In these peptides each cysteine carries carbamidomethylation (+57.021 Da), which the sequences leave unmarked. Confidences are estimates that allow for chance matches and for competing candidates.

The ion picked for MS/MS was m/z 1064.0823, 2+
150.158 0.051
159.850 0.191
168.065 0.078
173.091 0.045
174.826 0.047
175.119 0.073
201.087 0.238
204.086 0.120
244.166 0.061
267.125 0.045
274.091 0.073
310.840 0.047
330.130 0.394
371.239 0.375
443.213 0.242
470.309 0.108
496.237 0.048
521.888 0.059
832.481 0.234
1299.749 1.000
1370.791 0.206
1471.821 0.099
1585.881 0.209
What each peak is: 175.12 = y1 +R, 371.24 = y3 +PV, 470.31 = y4 +V, 832.48 = y7 +PQH, 1299.75 = y12, 1370.79 = y13 +A, 1471.82 = y14 +T, 1585.88 = y15 +N, 201.09 = b2 +AE, 330.13 = b3 +E, 443.21 = b4 +L, 173.09 = a2
Peptide candidates:
* AEELVNTAPLTGVPQHVPVR 99%
Molecular formula: C94H155N27O29 | Theoretical neutral mass: 2126.1484 Da | Error: +0.8 ppm | Bond coverage: 11 of 19 | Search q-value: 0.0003 | Organism: Homo sapiens | Measured neutral mass: 2126.150 Da | Order not fixed by the main ion series: A1-E2, P9-V13, P14-H16, P18-V19

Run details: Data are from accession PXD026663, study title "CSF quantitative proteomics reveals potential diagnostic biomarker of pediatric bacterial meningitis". Source organism: Homo sapiens. Proteolysis: trypsin. Analysis was carried out on Q Exactive. Where isotope peaks gave a fragment's charge, it was converted to its singly charged m/z.